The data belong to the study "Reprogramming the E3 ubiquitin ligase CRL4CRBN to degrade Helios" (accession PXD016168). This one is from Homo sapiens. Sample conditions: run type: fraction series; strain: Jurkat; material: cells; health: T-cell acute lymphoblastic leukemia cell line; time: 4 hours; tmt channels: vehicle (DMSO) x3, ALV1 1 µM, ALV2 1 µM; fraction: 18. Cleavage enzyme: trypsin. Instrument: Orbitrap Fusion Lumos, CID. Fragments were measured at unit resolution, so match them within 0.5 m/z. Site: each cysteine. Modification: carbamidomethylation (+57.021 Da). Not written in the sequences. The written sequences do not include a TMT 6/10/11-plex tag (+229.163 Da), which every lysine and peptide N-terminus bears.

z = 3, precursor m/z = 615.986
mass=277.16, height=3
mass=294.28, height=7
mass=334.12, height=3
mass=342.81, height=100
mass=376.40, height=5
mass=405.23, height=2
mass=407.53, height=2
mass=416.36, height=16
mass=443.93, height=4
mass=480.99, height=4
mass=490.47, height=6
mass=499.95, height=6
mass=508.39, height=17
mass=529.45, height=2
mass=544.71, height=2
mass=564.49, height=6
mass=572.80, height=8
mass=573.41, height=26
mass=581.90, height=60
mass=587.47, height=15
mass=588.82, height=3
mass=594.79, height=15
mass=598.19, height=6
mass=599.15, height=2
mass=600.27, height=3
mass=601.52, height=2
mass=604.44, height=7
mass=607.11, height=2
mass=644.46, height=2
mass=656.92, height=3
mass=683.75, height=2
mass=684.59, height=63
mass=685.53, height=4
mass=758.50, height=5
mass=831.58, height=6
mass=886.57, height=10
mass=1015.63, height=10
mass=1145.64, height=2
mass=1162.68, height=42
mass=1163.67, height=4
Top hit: AIDDNQEM[+15.9949]PPNK (confident, 99%)
Modifications: oxidation on M8
Elemental formula: C72[13C]8H130N18[15N]2O27S
Explained intensity: 80%
Bond coverage: 9 of 11
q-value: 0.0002
Stretches of unproven order: A1-D3
Explained peaks: 294.28 (y3^2); 342.81 (y4^2); 376.40 (y1); 416.36 (y5^2); 443.93 (b6^2); 480.99 (y6^2); 490.47 (y2); 508.39 (b7^2); 529.45 (b3); 572.80 (b8-18^2); 581.90 (b8^2); 587.47 (y3); 644.46 (b4); 684.59 (y4); 685.53 (y4 iso1); 758.50 (b5); 831.58 (y5); 886.57 (b6); 1015.63 (b7); 1145.64 (b8-17); 1162.68 (b8); 1163.67 (b8 iso1)